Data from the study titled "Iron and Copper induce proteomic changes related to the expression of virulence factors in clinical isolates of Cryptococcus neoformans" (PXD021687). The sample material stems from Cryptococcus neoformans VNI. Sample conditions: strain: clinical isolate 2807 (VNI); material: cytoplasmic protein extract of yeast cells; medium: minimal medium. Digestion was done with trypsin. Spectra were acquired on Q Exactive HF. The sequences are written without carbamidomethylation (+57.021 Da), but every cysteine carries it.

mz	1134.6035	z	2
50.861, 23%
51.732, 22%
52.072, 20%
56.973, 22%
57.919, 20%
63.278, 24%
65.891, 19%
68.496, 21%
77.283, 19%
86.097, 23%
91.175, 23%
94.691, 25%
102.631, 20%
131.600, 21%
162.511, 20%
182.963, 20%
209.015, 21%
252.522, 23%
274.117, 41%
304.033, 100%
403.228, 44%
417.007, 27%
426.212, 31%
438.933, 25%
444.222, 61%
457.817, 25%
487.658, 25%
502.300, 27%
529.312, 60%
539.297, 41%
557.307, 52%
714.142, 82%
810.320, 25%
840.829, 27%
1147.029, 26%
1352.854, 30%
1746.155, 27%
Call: SWLGLPVSVNSVSDPIDVANAK
Probability correct: 60%
Alternatives: anything else (40%)
Labelled peaks:
- 403.228: y4
- 502.300: y5
- 274.117: b2
- 444.222: b4
- 557.307: b5
- 426.212: b4-H2O
- 539.297: b5-H2O
- 529.312: a5
- 86.097: imm. L/I